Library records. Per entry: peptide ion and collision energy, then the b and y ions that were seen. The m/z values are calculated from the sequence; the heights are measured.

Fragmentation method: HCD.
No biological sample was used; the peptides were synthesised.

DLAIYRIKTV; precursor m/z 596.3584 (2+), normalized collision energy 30
118.086	13	y1
219.134	55	y2
229.118	97	b2
300.155	100	b3
347.229	9	y3
413.239	15	b4
446.784	19	y7^2
482.303	48	y8^2
537.819	60	b9^2
538.845	16	y9^2
616.414	12	y5
732.404	9	b6
779.477	84	y6
845.488	10	b7
892.561	57	y7
963.599	81	y8
973.583	55	b8

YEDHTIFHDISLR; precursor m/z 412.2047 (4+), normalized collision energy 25
175.119	9	y1
273.103	6	b4^2
288.203	9	y2
293.113	6	b2
348.491	4	b8^3
370.706	24	y6^2
375.235	57	y3
386.833	11	b9^3
413.560	26	y10^3
444.240	28	y7^2
451.902	50	y11^3
488.319	37	y4
494.916	100	y12^3
500.782	15	y8^2
522.233	4	b8^2
545.199	4	b4
551.306	24	y9^2
579.746	11	b9^2
603.346	50	y5
619.836	4	y10^2
740.405	7	y6
887.473	4	y7
906.399	2	b7

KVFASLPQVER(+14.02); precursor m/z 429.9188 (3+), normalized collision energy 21
189.135	1	y1
318.177	5	y2
321.682	100	y5^2
372.226	1	b7^2
378.224	2	y6^2
417.246	18	y3
436.255	1	b8^2
446.276	1	b4
533.308	18	b5
545.304	12	y4
642.357	31	y5
646.392	36	b6
743.445	1	b7
871.504	2	b8

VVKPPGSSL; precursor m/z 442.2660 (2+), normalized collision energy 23
132.102	6	y1
199.144	28	b2
219.134	6	y2
376.719	2	b8^2
392.732	1	y8^2
460.240	2	y5
557.293	16	y6
665.398	4	b7
685.388	100	y7
752.430	7	b8
784.456	18	y8

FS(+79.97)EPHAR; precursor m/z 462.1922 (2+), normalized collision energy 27
175.119	6	y1
240.638	38	y4^2
246.156	7	y2
305.159	1	y5^2
315.074	2	b2
383.215	9	y3
388.658	1	y6^2
480.268	100	y4
609.310	7	y5
776.309	1	y6

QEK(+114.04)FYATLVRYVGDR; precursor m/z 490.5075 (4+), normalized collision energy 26
175.119	5	y1
258.108	2	b2
324.161	1	b4^2
326.522	1	y8^3
347.167	3	y3
360.205	3	y9^3
383.884	1	y10^3
405.693	3	b5^2
432.738	25	y7^2
438.238	2	y11^3
441.211	2	b6^2
489.280	37	y8^2
500.246	1	b3
539.804	100	y9^2
567.974	4	y13^3
575.322	97	y10^2
609.299	1	y5
610.988	2	y14^3
647.315	2	b4
656.854	24	y11^2
730.388	3	y12^2
810.378	1	b5

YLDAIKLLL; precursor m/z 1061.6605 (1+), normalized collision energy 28
277.155	4	b2
392.182	15	b3
463.219	55	b4
486.365	27	y4
576.303	37	b5
599.449	4	y5
670.486	4	y6
704.398	16	b6
817.482	100	b7
930.566	70	b8

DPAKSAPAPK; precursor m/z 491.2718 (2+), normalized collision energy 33
147.113	13	y1
213.087	17	b2
244.166	66	y2
284.124	10	b3
315.203	7	y3
349.713	7	y7^2
385.232	8	y8^2
412.255	17	y4
433.758	100	y9^2
483.293	7	y5
570.325	45	y6
698.420	40	y7
738.378	14	b8
769.457	30	y8

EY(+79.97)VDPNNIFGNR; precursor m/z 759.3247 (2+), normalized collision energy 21
175.119	6	y1
289.162	3	y2
346.183	33	y3
373.080	17	b2
466.241	11	y8^2
472.148	19	b3
493.252	71	y4
523.754	4	y9^2
587.175	32	b4
606.336	15	y5
720.379	10	y6
834.422	4	y7
912.313	2	b7
931.474	100	y8
1025.398	21	b8
1046.501	39	y9
1145.570	20	y10
1172.466	7	b9
1343.530	2	b11

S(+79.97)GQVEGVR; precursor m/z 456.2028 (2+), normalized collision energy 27
175.119	10	y1
274.187	2	y2
331.209	26	y3
344.193	2	y6^2
353.086	15	b3
452.154	2	b4
460.251	43	y4
559.320	100	y5
687.378	3	y6
744.400	5	y7